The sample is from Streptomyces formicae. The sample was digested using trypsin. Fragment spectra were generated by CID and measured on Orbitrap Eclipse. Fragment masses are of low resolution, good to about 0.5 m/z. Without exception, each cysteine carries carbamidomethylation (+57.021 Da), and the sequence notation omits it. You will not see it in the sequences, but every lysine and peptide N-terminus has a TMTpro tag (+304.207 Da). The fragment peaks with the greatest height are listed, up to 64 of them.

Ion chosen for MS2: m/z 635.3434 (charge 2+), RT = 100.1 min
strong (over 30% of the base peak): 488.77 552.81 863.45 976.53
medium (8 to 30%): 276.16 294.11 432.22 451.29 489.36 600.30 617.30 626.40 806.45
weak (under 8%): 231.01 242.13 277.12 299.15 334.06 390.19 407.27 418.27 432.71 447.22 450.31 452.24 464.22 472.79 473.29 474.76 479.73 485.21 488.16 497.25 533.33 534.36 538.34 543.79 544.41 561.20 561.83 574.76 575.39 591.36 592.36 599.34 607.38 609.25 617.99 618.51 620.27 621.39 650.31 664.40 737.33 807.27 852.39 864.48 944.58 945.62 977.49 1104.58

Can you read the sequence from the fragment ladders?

Precursor (2+) at m/z 635.3434: neutral mass 1268.672 Da.

We read the b series from the N-terminus, starting from a proton (1.007):
b1 418.27: +417.26 = L/I with the terminal +304.21
b3 620.27: +202.00 = perhaps A + M, or D + S, or T + T (order unknown)
b4 806.45: +186.18 = W
b5 863.45: +57.00 = G
b6 976.53: +113.08 = L/I
b7 1104.58: +128.05 = Q
Interval from the last b ion to the full peptide (MH+ less H2O): 147.09 = F

What the steps support is L[gap 202.00]WGLQF; they leave the rest open. Mass does not tell L from I, so L stands for either.

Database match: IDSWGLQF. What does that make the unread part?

202.00: DS, 202.059 by calculation
Calculated mass 1268.673 Da; observed 1268.672 Da.

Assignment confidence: 0.99
Fragment matches:
294.11	y2
464.22	y4
418.27	b1
620.27	b3
806.45	b4
863.45	b5
976.53	b6
1104.58	b7
276.16	y2-H2O
626.40	precursor-H2O++
621.39	b3 iso1
807.27	b4 iso1
864.48	b5 iso1
977.49	b6 iso1